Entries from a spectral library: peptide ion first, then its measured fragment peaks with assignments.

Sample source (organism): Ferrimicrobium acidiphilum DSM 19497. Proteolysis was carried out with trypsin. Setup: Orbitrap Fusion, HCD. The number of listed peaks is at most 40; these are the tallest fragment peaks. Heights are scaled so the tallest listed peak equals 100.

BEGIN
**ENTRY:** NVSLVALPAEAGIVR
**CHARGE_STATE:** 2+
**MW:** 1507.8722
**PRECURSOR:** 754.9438
# M/Z	intensity %	Ion
186.1231	10	a2
201.1227	1	internal SL
214.1182	12	b2
282.1797	2	internal ALP
283.1396	10	b3-H2O
300.1908	3	internal VSL
301.1501	4	b3
353.2164	2	internal ALPA
371.2283	3	internal SLVA
396.2240	14	b4-H2O
397.2210	2
414.2346	6	b4
466.3011	2
484.3135	2
485.3034	2
495.2924	2	b5-H2O
496.2780	2	b5-NH3
513.3029	7	b5
515.3308	3	y5
566.3304	4	b6-H2O
567.3148	6	b6-NH3
580.3472	3
581.3424	2
584.3408	9	b6
598.3563	3
652.4023	2
662.3867	1
669.4366	1
679.4137	3	b7-H2O
680.3999	5	b7-NH3
697.4241	7	b7
715.4112	1	y7
812.4626	100	y8
815.4986	2
925.5468	30	y9
996.5831	57	y10
1095.6525	30	y11
1128.6351	3
1208.7356	7	y12
1295.7661	19	y13
END
Match probability: 99%

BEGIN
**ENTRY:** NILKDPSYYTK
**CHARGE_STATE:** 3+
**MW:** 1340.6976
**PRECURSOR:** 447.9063
# M/Z	intensity %	Ion
129.1023	74	y1-H2O
130.0863	5	y1-NH3
136.0758	32	imm. Y
141.1024	11
147.1129	12	y1
155.1181	15
183.1131	16
200.1396	100	a2
226.1191	4
228.1348	15	b2
230.1502	5	y2-H2O
242.1870	18	internal LK
244.1298	5	internal KD
248.1611	24	y2
272.1251	7
287.6481	4	y4++
299.1399	4
357.2144	21	internal LKD
379.6909	8	y6++
407.2178	7
411.2248	36	y3
413.2226	6
436.5575	9
436.8916	10
492.7415	6	y8-NH3++
501.2522	33	y8++
508.2780	6
550.2896	5
557.7947	29	y9++
562.7866	9
567.3152	4	b5-NH3
574.2887	40	y4
584.3426	6	b5
619.3285	8
661.3217	16	y5
740.3642	8	y6-H2O
758.3732	85	y6
855.3918	8	y7-H2O
873.4001	66	y7
1001.4946	8	y8
END
Match probability: 99%